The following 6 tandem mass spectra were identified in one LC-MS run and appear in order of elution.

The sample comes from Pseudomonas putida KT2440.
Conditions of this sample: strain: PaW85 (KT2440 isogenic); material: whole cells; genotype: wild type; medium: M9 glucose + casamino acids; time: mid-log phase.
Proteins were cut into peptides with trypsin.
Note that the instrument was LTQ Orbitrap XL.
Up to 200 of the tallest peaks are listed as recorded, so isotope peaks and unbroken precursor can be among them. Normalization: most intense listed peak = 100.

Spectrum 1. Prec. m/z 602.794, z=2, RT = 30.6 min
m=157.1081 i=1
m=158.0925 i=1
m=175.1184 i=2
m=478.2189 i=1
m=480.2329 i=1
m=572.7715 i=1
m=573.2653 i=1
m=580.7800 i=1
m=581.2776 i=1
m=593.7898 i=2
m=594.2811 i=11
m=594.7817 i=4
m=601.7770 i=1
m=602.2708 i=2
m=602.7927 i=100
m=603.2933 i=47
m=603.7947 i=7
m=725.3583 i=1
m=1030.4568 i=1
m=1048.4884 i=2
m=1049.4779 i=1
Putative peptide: RGHEFGSTTGR 90%
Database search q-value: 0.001
Protein match: Adenylosuccinate synthetase (purA, Q88DD8)
Neutral mass: 1203.573 Da
Order taken from the database: G2-E4, F5-G10
Assigned peaks:
602.7927: parent^2
603.2933: parent^2 13C
594.2811: parent-NH3^2
603.7947: parent^2 13C2
594.7817: parent-NH3^2 13C
175.1184: y1
593.7898: parent-H2O^2
1048.4884: y10
725.3583: y7
157.1081: y1-H2O
1030.4568: b10
158.0925: y1-NH3
480.2329: b4
478.2189: b9-H2O^2

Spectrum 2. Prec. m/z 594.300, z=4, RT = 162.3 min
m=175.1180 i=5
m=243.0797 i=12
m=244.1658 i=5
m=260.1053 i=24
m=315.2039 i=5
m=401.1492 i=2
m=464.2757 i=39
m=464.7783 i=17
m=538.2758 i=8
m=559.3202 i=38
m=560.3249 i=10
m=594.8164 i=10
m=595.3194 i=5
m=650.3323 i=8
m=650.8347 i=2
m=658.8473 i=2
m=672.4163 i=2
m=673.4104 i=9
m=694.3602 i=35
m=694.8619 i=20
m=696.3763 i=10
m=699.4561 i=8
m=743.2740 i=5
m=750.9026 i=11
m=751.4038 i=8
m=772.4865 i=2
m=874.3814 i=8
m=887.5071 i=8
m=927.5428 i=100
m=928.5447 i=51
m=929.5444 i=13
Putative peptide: MPGMDGATLLAQINQHHPSTVR 90%
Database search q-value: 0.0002
Protein match: Response regulator (PP_2942, Q88IQ7)
Neutral mass: 2373.171 Da
Order taken from the database: M1-L9, Q12-I13, N14-H16, P18-V21
Assigned peaks:
559.3202: y5
694.3602: y12^2
694.8619: y12^2 13C
750.9026: y13^2
696.3763: y6
560.3249: y5 13C
751.4038: y13^2 13C
650.3323: y11-NH3^2
874.3814: b9
538.2758: y9^2
743.2740: b8-H2O
175.1180: y1
650.8347: y11-NH3^2 13C
401.1492: internal PGMD
658.8473: y11^2

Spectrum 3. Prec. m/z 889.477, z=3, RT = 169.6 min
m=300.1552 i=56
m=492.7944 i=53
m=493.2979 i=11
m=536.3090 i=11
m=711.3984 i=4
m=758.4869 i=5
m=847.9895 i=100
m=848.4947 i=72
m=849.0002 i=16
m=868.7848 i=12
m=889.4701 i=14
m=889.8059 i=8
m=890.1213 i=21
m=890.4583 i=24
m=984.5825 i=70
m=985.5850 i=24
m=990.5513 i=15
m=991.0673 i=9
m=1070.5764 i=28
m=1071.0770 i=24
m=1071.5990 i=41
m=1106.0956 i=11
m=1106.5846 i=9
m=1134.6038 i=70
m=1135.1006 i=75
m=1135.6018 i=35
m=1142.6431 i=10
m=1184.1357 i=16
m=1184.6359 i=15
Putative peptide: GLEVGAC[Carbamidomethyl]GLDPKVDLASPEAASILKR 90%
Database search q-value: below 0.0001
Protein match: Carbamoyl phosphate synthase large chain (carB, Q88DU6)
Neutral mass: 2665.409 Da
Order taken from the database: G1-E3, G8-D10, P11-L15, P18-E19, A20-R26
Assigned peaks:
847.9895: y16^2
1135.1006: y22^2 13C
848.4947: y16^2 13C
1134.6038: y22^2
984.5825: y9
300.1552: b3
492.7944: y9^2
1071.5990: y10
1135.6018: y22^2 13C2
1070.5764: y20^2
985.5850: y9 13C
1071.0770: y20^2 13C
849.0002: y16^2 13C2
1184.1357: y23^2
1184.6359: y23^2 13C
990.5513: y19^2
889.4701: parent^3
1106.0956: y21^2
493.2979: y9^2 13C
536.3090: y10^2
1142.6431: y11
889.8059: parent^3 13C
758.4869: y7

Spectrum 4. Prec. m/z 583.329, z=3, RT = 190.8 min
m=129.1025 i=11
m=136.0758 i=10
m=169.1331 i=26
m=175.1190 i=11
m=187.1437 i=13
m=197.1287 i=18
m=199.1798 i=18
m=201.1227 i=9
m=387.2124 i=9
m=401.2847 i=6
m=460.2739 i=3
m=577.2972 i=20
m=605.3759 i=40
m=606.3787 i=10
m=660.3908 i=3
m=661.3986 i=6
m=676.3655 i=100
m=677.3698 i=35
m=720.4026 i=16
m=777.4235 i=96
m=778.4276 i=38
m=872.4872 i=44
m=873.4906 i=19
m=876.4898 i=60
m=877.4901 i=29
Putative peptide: KTEAFVPVVGDGFLLR 99%
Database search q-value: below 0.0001
Protein match: Ecotin (eco, Q88IC7)
Neutral mass: 1746.965 Da
Order taken from the database: K1-F5, G12-F13
Assigned peaks:
676.3655: b6
777.4235: y7
876.4898: y8
872.4872: b8
605.3759: y5
778.4276: y7 13C
677.3698: b6 13C
877.4901: y8 13C
169.1331: internal VP-CO
577.2972: b5
873.4906: b8 13C
197.1287: internal VP
720.4026: y6
175.1190: y1
606.3787: y5 13C
387.2124: b7^2
401.2847: y3

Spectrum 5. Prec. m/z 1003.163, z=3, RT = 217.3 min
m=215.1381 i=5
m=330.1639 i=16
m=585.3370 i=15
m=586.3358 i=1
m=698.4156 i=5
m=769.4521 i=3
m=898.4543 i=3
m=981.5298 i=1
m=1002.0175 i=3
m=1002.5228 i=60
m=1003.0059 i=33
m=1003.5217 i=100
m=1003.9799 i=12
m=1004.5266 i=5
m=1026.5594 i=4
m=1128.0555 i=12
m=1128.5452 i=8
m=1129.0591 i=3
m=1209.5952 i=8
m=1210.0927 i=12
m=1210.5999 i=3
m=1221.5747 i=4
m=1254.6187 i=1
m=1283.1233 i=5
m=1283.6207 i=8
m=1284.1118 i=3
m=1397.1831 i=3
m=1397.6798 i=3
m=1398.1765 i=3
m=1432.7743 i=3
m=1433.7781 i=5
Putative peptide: TIDIFYGSGTQAHNTDFIEQALPAIER 90%
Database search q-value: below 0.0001
Protein match: Glycosyl transferase (PP_1786, Q88LZ0)
Neutral mass: 3006.467 Da
Order taken from the database: T1-I2, G7-A12, H13-I18, E19-Q20, P23-R27
Assigned peaks:
330.1639: b3
585.3370: y5
1210.0927: y22^2 13C
1128.0555: y21^2
1283.6207: y23^2 13C
1209.5952: y22^2
698.4156: y6
1283.1233: y23^2
215.1381: b2
1026.5594: y9
1397.6798: y25^2 13C
769.4521: y7
1284.1118: y23^2 13C2
1210.5999: y22^2 13C2
1397.1831: y25^2
1398.1765: y25^2 13C2
586.3358: y5 13C
1254.6187: b12

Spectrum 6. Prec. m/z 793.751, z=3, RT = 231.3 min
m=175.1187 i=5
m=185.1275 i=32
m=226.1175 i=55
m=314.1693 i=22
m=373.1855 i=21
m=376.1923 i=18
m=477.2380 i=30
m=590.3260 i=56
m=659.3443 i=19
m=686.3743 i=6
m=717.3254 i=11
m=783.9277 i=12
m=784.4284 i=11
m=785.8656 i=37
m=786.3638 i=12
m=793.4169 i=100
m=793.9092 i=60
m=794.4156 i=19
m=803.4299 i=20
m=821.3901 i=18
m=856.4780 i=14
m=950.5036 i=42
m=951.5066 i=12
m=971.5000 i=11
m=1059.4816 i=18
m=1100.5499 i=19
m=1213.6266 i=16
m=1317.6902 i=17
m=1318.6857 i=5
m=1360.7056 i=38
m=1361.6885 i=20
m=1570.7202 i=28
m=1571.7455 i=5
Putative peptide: LAEIYTEAGLPNGVFNVLTGSGR as its M+1 isotope 90%
Neutral mass: 2378.231 Da (M+1 peak)
Order taken from the database: L1-A2, I4-Y5, T6-L10, P11-V14, N16-L18, G20-G22
Assigned peaks:
793.4169: parent^3
590.3260: b5
950.5036: y9
185.1275: b2
477.2380: y5
314.1693: b3
803.4299: y8
659.3443: y13^2
376.1923: y4
1317.6902: y13
951.5066: y9 13C
1318.6857: y13 13C
175.1187: y1